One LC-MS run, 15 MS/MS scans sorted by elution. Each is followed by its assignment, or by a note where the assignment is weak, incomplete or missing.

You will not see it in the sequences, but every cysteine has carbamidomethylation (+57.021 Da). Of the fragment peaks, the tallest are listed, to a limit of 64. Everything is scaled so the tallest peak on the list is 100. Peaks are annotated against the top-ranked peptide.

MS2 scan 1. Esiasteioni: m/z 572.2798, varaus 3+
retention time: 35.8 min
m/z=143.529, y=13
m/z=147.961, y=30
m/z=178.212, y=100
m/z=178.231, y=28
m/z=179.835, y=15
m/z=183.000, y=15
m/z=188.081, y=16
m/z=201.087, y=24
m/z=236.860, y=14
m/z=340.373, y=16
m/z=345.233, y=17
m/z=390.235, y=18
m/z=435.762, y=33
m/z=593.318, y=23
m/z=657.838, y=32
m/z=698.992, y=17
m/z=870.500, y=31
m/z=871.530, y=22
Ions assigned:
* 870.500 = y6
* 435.762 = y6++
* 593.318 = y9++ +EGE
* 657.838 = y10++ +E
* 201.087 = b2 +EA
Putative peptide: EAAEEEGEPEVKK[+114.0429]R, 0.45 / EAAEEEGEPEVK[+114.0429]KR, 0.45
Same sequence; the site is what is uncertain.

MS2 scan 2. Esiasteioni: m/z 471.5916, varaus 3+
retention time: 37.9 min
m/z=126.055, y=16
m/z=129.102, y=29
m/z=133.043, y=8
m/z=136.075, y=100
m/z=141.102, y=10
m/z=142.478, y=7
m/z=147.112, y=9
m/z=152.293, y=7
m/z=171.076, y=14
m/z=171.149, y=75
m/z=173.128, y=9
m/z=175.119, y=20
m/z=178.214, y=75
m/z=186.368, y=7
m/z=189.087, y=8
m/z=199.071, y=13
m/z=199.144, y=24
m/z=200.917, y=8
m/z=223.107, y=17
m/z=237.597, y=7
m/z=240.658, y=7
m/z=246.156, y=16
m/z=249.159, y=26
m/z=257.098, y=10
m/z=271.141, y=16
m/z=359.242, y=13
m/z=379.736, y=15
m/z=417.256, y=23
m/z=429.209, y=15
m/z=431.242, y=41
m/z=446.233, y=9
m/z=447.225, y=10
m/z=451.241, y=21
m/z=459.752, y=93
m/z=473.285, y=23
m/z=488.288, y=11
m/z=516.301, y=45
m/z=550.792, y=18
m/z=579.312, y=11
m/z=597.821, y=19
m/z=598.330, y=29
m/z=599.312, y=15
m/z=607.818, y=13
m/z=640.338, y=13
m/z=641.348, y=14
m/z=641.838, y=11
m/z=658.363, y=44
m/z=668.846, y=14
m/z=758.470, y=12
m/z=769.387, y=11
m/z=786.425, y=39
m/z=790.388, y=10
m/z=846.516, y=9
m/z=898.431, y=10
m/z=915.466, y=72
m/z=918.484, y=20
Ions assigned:
* 175.119 = y1 +R
* 246.156 = y2 +A
* 359.242 = y3 +L
* 473.285 = y4 +N
* 658.363 = y6 +GQ
* 786.425 = y7 +Q
* 915.466 = y8 +E
* 579.312 = y9++ +K[+114.0429]
* 607.818 = y10++ +G
* 199.144 = b2 +VV
* 641.348 = y6-NH3
* 769.387 = y7-NH3
* 898.431 = y8-NH3
* 599.312 = y10-NH3++
* 171.149 = a2
* 429.209 = internal GK[+114.0429]E
Putative peptide: VVGK[+114.0429]EQGQNLAR, 0.99

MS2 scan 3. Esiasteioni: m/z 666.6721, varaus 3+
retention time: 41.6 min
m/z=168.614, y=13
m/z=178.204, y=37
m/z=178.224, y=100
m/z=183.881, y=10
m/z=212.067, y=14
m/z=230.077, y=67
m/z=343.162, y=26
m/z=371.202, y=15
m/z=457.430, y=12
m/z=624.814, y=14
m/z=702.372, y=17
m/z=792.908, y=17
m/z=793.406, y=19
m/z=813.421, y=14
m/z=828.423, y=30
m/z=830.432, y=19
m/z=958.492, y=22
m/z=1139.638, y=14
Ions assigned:
* 702.372 = y6
* 830.432 = y7 +Q
* 958.492 = y8 +Q
* 792.908 = y12++
* 828.423 = y13++ +A
* 230.077 = b2 +DN
* 343.162 = b3 +L
* 212.067 = b2-H2O
* 371.202 = internal K[+114.0429]Q
* 793.406 = y12++ isotope
Putative peptide: DNLAK[+114.0429]QQQQQQNDVVK, 0.90

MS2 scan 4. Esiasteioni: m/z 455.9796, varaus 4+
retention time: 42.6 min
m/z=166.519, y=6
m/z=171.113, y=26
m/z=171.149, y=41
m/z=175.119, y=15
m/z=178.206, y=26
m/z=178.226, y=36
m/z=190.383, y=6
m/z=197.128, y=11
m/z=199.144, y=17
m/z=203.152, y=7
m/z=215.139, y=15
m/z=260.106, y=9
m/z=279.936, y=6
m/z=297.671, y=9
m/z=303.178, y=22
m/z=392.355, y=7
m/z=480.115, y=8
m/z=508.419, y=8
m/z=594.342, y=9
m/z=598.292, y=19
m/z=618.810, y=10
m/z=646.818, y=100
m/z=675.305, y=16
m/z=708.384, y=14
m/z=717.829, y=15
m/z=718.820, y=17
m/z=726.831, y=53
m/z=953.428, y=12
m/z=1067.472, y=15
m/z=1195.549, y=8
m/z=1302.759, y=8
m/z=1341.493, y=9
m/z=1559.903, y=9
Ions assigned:
* 175.119 = y1 +R
* 303.178 = y2 +Q
* 594.342 = y4 +YK
* 297.671 = y4++
* 953.428 = y7 +DED
* 1195.549 = y8 +K[+114.0429]
* 598.292 = y8++
* 646.818 = y9++ +P
* 726.831 = y10++ +C
* 171.113 = b2 +AV
* 717.829 = y10-H2O++
* 171.149 = internal VV-CO
* 199.144 = internal VV
* 260.106 = internal VC
Putative peptide: AVVVCPK[+114.0429]DEDYKQR, 0.70 / AVVVCPKDEDYK[+114.0429]QR, 0.25
Same sequence; the site is what is uncertain.

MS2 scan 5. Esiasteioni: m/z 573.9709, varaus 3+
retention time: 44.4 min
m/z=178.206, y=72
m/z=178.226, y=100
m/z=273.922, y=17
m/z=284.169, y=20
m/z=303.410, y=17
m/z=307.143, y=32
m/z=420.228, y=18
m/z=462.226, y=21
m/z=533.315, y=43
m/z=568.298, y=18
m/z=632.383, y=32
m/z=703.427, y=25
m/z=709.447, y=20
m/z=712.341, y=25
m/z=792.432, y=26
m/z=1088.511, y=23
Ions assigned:
* 307.143 = y2 +CK
* 420.228 = y3 +L
* 533.315 = y4 +I
* 632.383 = y5 +V
* 703.427 = y6 +A
* 1088.511 = b9
* 568.298 = prec-NH3+++
Putative peptide: EK[+114.0429]VKSSDEAVILCK, 0.45 / EKVK[+114.0429]SSDEAVILCK, 0.40
Same sequence; the site is what is uncertain.

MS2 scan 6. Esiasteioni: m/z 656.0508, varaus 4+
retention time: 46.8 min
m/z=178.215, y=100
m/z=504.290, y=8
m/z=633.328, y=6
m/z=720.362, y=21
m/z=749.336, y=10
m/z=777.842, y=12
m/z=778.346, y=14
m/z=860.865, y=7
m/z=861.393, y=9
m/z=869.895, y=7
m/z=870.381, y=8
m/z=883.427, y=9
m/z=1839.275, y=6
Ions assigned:
* 504.290 = y3 +SK[+114.0429]R
* 633.328 = y4 +E
* 720.362 = y5 +S
* 883.427 = y6 +Y
* 749.336 = b14++
* 777.842 = b15++ +G
* 869.895 = b17++ +PS
* 860.865 = b17-H2O++
* 778.346 = b15++ isotope
Putative peptide: HGESGSMAVFHQTQGPSYSESK[+114.0429]R, 0.90

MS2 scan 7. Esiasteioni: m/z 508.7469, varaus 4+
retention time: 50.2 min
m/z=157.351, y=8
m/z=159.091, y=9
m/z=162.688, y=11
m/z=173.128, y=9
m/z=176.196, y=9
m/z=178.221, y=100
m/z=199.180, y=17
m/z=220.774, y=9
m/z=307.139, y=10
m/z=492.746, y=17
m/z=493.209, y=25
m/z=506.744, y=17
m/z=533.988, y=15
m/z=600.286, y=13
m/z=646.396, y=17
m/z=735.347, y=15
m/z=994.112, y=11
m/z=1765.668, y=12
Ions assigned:
* 307.139 = y2 +CK
* 493.209 = y4 +GE
* 735.347 = y5 +K[+114.0429]
* 506.744 = b8++
* 159.091 = immonium W
Putative peptide: NRPHICSFWVK[+114.0429]GECK, 0.90

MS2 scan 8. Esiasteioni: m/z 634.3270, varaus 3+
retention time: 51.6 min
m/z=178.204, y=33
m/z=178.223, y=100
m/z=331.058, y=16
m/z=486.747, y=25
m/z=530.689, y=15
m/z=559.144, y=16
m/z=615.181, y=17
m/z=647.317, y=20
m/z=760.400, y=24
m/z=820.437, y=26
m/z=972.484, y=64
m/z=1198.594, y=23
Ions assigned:
* 647.317 = y5
* 760.400 = y6 +I
* 972.484 = y8 +PD
* 486.747 = y8++
* 1198.594 = y10 +PE
* 820.437 = y13++ +K[+114.0429]AK
Putative peptide: FNK[+114.0429]AKPEPDILEEEK, 0.70 / FNKAK[+114.0429]PEPDILEEEK, 0.20
Same sequence; the site is what is uncertain.

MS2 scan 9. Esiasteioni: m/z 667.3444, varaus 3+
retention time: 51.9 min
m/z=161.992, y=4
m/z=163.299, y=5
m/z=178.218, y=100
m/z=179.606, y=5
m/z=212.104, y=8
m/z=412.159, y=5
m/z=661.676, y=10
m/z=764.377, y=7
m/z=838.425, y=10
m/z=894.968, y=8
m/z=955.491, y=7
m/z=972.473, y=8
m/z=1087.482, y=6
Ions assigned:
* 838.425 = y14++
* 894.968 = y15++ +I
* 212.104 = b2 +PN
* 661.676 = prec-NH3+++
Putative peptide: PNIK[+114.0429]IFSGSSHQDLSQK, 0.55

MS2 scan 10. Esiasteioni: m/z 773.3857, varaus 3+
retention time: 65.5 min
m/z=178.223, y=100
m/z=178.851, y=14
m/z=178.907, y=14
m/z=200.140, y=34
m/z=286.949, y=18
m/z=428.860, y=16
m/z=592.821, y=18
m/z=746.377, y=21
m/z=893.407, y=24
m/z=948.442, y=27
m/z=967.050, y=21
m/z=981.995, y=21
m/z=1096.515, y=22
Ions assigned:
* 746.377 = y6
* 893.407 = y7 +M[+15.9949]
* 981.995 = y16++
* 200.140 = a2
Putative peptide: NLQSEVEGVK[+114.0429]NIM[+15.9949]TQNVER, 0.60

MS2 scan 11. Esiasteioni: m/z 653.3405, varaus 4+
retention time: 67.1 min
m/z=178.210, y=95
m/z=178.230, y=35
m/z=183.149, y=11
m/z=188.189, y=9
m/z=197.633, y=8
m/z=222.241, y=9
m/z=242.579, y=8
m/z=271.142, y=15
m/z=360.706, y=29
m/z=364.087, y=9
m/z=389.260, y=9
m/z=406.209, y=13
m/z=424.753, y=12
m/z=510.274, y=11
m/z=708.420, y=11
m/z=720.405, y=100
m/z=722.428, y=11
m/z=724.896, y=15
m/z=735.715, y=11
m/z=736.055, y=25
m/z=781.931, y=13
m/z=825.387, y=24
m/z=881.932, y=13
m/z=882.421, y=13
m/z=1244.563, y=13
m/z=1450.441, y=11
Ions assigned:
* 720.405 = y6
* 360.706 = y6++
* 424.753 = y7++ +K
* 735.715 = y19+++
* 406.209 = b2 +YK[+114.0429]
* 825.387 = b13++
* 881.932 = b14++ +I
* 736.055 = y19+++ isotope
Putative peptide: YK[+114.0429]DGTELELKENDIKPLTSFR, 0.85

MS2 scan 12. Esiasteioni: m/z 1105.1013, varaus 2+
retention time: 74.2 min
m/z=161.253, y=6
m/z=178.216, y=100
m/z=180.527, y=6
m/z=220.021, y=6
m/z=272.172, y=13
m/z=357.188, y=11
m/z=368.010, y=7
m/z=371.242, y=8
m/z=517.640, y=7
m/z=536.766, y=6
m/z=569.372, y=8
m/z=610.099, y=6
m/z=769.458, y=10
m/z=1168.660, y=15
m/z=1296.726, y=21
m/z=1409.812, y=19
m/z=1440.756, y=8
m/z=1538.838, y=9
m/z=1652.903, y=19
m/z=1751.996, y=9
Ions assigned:
* 272.172 = y2 +PR
* 371.242 = y3 +V
* 569.372 = y5 +VV
* 769.458 = y7 +AE
* 1168.660 = y11
* 1296.726 = y12 +Q
* 1409.812 = y13 +L
* 1538.838 = y14 +E
* 1652.903 = y15 +N
* 1751.996 = y16 +V
* 357.188 = b3 +GGK[+114.0429]
* 1440.756 = b13
Putative peptide: GGK[+114.0429]TVNELQNLTAAEVVVPR, 0.99

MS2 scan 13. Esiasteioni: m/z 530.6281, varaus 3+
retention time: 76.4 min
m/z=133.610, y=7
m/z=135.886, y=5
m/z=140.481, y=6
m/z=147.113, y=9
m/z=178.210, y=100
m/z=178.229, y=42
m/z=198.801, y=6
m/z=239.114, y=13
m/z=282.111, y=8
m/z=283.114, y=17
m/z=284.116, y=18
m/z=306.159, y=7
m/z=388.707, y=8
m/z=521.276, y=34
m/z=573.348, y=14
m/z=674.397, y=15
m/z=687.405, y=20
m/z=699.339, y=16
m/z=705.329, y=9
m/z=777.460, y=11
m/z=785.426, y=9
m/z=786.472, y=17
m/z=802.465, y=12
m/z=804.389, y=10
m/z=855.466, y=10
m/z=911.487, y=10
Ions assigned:
* 147.113 = y1 +K
* 687.405 = y6
* 786.472 = y7 +V
* 705.329 = b4
* 804.389 = b5 +V
* 306.159 = a2
Putative peptide: FWK[+114.0429]EVVEQGLLK, 0.90

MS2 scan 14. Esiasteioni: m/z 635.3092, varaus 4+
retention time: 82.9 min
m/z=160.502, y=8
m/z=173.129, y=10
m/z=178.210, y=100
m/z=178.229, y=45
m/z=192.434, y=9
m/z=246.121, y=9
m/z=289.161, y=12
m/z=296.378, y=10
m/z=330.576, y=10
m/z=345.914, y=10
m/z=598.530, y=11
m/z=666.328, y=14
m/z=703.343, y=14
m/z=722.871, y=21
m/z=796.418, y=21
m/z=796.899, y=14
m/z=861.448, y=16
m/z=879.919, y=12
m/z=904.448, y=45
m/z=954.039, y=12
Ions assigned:
* 289.161 = y2 +NR
* 703.343 = y6
* 666.328 = y10++
* 722.871 = y11++ +L
* 796.418 = y12++ +F
* 904.448 = y14++ +SE
Putative peptide: QLTDCISEFLK[+114.0429]EEKLEGDNR, 0.65 / QLTDCISEFLKEEK[+114.0429]LEGDNR, 0.25
Same sequence; the site is what is uncertain.

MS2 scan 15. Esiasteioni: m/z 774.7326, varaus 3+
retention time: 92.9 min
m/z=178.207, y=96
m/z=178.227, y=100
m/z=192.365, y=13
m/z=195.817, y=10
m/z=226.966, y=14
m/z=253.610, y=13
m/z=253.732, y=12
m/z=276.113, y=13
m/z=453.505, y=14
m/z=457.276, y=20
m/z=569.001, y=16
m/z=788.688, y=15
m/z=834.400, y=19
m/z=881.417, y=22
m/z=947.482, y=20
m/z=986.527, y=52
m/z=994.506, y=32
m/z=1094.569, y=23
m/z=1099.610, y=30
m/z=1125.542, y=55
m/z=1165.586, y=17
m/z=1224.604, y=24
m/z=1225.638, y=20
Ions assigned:
* 834.400 = y7
* 947.482 = y8 +L
* 1165.586 = y10 +AF
* 457.276 = b3 +TLK[+114.0429]
Putative peptide: TLK[+114.0429]PGTMSVQAFLEEANLMK, 0.90

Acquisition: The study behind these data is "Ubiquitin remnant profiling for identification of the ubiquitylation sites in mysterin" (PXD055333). Species sampled: Homo sapiens. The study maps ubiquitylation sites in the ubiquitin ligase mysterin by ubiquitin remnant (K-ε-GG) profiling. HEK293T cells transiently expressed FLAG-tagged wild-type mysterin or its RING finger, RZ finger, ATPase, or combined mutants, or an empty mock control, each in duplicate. Sample conditions: strain: HEK293T; material: cells; extract: K-ε-GG ubiquitin remnant peptide enrichment. Enzymatic digestion was performed using trypsin. Mass spectrometer: Orbitrap Fusion Lumos. Fragmentation method: HCD.